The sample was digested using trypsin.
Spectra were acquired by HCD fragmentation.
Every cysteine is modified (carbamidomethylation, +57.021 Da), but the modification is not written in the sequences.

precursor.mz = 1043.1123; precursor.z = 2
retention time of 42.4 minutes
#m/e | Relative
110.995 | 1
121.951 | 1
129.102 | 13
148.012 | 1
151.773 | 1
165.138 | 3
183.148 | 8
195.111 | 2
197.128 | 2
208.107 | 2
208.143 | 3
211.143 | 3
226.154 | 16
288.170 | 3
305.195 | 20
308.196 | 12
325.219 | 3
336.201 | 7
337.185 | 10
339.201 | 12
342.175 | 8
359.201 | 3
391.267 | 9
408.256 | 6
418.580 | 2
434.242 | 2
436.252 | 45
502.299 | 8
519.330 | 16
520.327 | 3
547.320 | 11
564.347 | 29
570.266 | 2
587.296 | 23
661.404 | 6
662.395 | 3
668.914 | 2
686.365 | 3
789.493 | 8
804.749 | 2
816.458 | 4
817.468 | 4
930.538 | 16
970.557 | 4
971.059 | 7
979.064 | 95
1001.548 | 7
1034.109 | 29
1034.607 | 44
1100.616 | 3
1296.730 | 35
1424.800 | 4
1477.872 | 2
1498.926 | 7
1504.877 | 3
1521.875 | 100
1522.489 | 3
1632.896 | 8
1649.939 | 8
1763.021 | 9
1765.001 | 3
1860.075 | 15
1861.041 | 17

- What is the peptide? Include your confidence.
    KPPLQPKPVVLTTVPMPSR [0.99]

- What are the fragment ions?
  - 183.148: int PL-CO
- 195.111: int PP
- 197.128: int PV
- 208.143: b2-H2O
- 211.143: int PL
- 226.154: b2
- 305.195: b3-H2O
- 308.196: int PPL
- 339.201: int PLQ
- 342.175: y3-NH3
- 359.201: y3
- 436.252: int PPLQ
- 547.320: b5-NH3
- 564.347: b5
- 570.266: y5-NH3
- 587.296: y5
- 661.404: b6
- 686.365: y6
- 789.493: b7
- 816.458: y15-H2O²⁺
- 930.538: y17²⁺
- 970.557: y18-NH3²⁺
- 971.059: y18-NH3²⁺ iso1
- 979.064: y18²⁺
- 1001.548: y9
- 1034.109: precursor-H2O²⁺
- 1034.607: precursor-NH3²⁺
- 1100.616: y10
- 1296.730: y12
- 1498.926: b14
- 1521.875: y14
- 1632.896: y15-NH3
- 1649.939: y15
- 1763.021: y16
- 1860.075: y17

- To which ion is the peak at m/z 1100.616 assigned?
  The signal at m/z 1100.616 corresponds to y10, namely the last 10 residues (VLTTVPMPSR), charge 1+.

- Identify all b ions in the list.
  b2, b5, b6, b7 and b14.

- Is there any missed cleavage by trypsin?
  Missed sites: 0.